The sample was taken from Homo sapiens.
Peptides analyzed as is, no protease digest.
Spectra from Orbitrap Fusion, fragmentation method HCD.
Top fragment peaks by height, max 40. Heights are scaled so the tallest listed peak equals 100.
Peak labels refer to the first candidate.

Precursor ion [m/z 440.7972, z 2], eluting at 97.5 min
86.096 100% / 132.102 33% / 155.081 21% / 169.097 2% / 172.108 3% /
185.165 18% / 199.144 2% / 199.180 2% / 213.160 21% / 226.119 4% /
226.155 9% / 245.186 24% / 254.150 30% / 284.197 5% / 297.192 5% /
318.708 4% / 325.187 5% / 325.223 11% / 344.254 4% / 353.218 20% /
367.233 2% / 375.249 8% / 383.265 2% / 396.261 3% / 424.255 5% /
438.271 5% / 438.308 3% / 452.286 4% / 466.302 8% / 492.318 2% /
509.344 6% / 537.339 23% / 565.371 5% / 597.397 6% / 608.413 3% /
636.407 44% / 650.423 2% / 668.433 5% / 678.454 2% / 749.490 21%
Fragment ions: 132.102 y1+ +I, 245.186 y2+ +L, 344.254 y3+ +V, 597.397 y6+ +PGV, 668.433 y7+ +A, 213.160 b2+ +VL, 284.197 b3+ +A, 438.271 b5+ +PG, 537.339 b6+ +V, 636.407 b7+ +V, 749.490 b8+ +L, 185.165 a2+, 509.344 a6+, 608.413 a7+, 155.081 int PG, 169.097 int AP, 199.144 int VV, 226.119 int APG, 254.150 int PGV, 325.187 int APGV, 353.218 int PGVV, 466.302 int PGVVL, 86.096 imm. L/I
Best hit: VLAPGVVLI
Confidence: high, 99%
Other contenders: none found
PTMs: none; Formula: C43H77N9O10; Monoisotopic mass: 879.5793 Da; Explained intensity: 85%; Bond coverage: 6 of 8; Residues the ladder does not order: V1-L2, P4-G5